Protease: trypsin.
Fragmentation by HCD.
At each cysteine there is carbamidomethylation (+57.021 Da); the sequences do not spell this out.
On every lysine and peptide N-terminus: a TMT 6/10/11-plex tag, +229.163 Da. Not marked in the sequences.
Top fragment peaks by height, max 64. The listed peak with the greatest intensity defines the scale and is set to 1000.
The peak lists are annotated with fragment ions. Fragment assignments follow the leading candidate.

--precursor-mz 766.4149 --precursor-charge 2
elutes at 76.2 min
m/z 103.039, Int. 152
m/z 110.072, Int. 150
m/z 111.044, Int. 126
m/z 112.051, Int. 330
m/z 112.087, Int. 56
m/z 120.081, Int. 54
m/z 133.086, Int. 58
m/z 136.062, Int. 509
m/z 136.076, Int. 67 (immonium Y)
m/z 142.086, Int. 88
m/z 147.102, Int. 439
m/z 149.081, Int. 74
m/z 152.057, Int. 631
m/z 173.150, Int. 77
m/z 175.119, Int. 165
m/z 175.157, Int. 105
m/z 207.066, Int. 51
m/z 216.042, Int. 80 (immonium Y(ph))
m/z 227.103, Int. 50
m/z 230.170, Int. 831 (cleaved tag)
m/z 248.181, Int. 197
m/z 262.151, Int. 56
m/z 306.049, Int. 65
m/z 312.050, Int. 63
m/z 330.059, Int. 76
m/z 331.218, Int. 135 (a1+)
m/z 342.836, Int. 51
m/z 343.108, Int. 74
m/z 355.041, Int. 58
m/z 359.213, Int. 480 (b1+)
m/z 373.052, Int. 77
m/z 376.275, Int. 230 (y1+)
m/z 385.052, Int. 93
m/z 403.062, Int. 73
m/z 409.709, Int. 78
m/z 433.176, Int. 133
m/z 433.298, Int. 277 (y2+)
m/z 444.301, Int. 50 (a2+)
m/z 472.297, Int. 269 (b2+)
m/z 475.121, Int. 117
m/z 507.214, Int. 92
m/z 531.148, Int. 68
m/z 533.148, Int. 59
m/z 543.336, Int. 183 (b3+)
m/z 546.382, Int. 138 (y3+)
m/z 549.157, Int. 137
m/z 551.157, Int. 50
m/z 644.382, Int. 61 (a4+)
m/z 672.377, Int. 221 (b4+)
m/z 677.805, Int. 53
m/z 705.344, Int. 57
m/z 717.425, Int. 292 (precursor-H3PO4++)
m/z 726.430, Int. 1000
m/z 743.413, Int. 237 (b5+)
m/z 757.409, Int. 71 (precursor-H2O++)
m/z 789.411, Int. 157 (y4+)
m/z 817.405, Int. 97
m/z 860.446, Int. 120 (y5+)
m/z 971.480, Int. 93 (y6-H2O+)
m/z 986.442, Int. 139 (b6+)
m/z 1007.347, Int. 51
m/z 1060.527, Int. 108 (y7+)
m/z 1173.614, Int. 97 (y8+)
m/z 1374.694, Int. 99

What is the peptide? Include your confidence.
EIAEAY[Phospho]LGK (confidence 0.99)

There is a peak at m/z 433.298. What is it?
mz=433.298; ion=y2+; description=the last 2 residues (GK), charge 1+

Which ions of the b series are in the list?
b1, b2, b3, b4, b5 and b6.

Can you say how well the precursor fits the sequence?
Referenced to the computed m/z of 766.4123, the error is +3.4 ppm.

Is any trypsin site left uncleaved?
The peptide contains none.